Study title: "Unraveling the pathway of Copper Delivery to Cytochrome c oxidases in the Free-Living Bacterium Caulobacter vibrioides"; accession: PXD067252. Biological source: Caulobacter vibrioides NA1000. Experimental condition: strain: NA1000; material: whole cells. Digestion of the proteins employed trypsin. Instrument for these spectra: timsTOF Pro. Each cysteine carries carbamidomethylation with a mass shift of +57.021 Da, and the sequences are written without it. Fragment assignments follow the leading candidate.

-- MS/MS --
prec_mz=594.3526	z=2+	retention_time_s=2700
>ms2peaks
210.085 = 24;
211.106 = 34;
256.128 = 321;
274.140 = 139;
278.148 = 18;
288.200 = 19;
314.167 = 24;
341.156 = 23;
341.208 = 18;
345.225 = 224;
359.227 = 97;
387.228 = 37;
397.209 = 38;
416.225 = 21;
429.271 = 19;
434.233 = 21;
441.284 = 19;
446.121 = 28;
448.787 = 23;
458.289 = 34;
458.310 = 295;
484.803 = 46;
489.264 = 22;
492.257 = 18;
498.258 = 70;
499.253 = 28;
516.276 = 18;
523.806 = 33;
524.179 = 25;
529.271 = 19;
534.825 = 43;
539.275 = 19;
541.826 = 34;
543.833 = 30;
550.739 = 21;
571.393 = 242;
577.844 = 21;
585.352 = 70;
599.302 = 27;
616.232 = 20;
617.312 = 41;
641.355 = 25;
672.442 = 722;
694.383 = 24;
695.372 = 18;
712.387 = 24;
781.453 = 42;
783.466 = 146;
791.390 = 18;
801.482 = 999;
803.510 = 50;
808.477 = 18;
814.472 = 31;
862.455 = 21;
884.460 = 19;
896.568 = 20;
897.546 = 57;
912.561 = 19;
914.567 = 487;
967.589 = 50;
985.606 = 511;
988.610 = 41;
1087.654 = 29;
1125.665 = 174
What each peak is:
  288.20 y(2) +LR
  345.23 y(3) +G
  458.31 y(4) +L
  571.39 y(5) +L
  672.44 y(6) +T
  801.48 y(7) +E
  914.57 y(8) +I
  985.61 y(9) +A
  543.83 y(10)++ +T
  274.14 b(3) +TTA
  387.23 b(4) +I
  617.31 b(6) +ET
  441.28 y(4)-NH3
  783.47 y(7)-H2O
  896.57 y(8)-H2O
  897.55 y(8)-NH3
  448.79 y(8)-H2O++
  967.59 y(9)-H2O
  534.83 y(10)-H2O++
  256.13 b(3)-H2O
  498.26 b(5)-H2O
  599.30 b(6)-H2O
  712.39 b(7)-H2O
  359.23 a(4)
  585.35 parent-H2O++
Peptide call: TTAIETLLGLR
Est. probability: 0.99
Not ruled out: none close
Formula: C52H94N14O17
Calculated mass: 1186.6921 Da
Precursor error: -1.3 ppm
Measured neutral mass: 1186.691 Da
Order taken from the database: L10-R11